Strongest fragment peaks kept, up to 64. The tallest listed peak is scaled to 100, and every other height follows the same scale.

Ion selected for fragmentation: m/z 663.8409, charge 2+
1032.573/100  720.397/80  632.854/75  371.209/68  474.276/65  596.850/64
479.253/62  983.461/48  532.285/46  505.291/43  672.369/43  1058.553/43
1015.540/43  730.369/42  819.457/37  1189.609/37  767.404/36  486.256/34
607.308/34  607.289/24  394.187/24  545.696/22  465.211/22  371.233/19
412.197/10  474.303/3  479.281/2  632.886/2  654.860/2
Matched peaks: b3 = 394.187 | y5 = 479.253 | b5 = 607.289 | y6 = 607.308 | y7 = 720.397 | y8 = 819.457 | y10-NH3 = 1015.540 | y10 = 1032.573
Peptide candidates:
* FM(+15.99)VNVLQSASSK	0.99
Modifications: oxidation on M2
Monoisotopic mass: 1325.6649 Da
Precursor mass error: +1.7 ppm
Matched intensity: 36%
From protein: Phosphotransferase (HK, A0A0Y9XTZ4)
Residues: 338-349
Order not fixed by the main ion series: F1-M2, S8-K12

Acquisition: Proteins were cut into peptides with trypsin.